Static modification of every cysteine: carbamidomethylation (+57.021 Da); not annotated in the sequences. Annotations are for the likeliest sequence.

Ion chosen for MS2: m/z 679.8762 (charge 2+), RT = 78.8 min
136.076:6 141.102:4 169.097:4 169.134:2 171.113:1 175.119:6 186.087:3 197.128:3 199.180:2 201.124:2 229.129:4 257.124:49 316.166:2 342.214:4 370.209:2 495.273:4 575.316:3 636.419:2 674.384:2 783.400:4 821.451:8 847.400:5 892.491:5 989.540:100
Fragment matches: y1 +R 175.119, y5 575.316, y6 +V 674.384, y7 +F 821.451, y8 +A 892.491, y9 +P 989.540, y9^2 495.273, b3 +AGQ 257.124, b4 +I 370.209, y3-17 342.214, a3 229.129, PA-28 internal 141.102, PA internal 169.097, GQ internal 186.087, PAF internal 316.166
Assignment: AGQIPAFVSEIAR, probability 0.99
Modifications: none | Monoisotopic mass: 1357.7354 Da | Precursor error: +1.8 ppm | Matched intensity: 88% | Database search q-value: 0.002 | Measured neutral mass: 1357.738 Da | Stretches of unproven order: A1-Q3, S9-A12

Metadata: Proteins were subjected to digestion with trypsin. Instrument = Q Exactive.